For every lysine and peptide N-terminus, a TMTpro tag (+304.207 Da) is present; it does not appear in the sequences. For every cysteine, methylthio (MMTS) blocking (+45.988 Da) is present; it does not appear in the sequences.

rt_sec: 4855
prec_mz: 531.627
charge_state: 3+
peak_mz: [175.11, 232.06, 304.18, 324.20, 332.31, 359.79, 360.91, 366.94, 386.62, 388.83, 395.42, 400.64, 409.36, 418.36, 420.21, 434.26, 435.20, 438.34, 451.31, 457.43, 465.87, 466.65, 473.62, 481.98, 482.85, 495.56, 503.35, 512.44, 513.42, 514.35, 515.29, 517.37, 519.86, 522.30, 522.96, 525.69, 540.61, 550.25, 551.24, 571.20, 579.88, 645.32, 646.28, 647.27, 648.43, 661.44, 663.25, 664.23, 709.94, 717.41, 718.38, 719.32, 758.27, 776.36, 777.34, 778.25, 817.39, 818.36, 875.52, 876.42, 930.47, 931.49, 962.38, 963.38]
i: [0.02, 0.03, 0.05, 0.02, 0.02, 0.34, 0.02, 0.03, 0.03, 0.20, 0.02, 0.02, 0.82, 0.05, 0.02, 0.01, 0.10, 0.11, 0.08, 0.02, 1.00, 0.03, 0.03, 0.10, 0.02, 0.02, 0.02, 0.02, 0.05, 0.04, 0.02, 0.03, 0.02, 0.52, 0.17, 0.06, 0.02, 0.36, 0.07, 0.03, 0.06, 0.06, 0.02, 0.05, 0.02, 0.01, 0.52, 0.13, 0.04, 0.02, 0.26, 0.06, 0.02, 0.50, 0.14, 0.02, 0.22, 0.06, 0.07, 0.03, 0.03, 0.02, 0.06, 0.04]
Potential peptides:
1. DINAVLIDMER (prob. 0.99)
Chemical formula: C62[13C]7H118N16[15N]2O22S | Calculated monoisotopic mass: 1591.8564 Da | Share of listed intensity explained: 83% | Protein match: Double-stranded RNA-specific adenosine deaminase (ADAR, P55265) | Position in protein: 329-339 | Order taken from the database: I2-N3
What each peak is: [(175.11, "y1"), (304.18, "y2"), (435.20, "y3"), (550.25, "y4"), (663.25, "y5"), (332.31, "y5²⁺"), (776.36, "y6"), (388.83, "y6²⁺"), (875.52, "y7"), (438.34, "y7²⁺"), (420.21, "b1"), (647.27, "b3"), (718.38, "b4"), (359.79, "b4²⁺"), (817.39, "b5"), (409.36, "b5²⁺"), (930.47, "b6"), (465.87, "b6²⁺"), (522.30, "b7²⁺"), (579.88, "b8²⁺"), (709.94, "b10²⁺"), (513.42, "b7-H2O²⁺"), (551.24, "y4 M+1"), (648.43, "b3 M+1"), (664.23, "y5 M+1"), (719.32, "b4 M+1"), (777.34, "y6 M+1"), (818.36, "b5 M+1"), (876.42, "y7 M+1"), (931.49, "b6 M+1")]

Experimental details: Organism of origin: Homo sapiens. Sample conditions: strain: neuroblastoma cell line expressing inducible ALK-BirA*; material: cells; extract: streptavidin pull-down of biotinylated proteins. Enzyme: trypsin. Precursors were fragmented using CID; instrument: Orbitrap Fusion Lumos. MS2 resolution: low (0.5 m/z tolerance).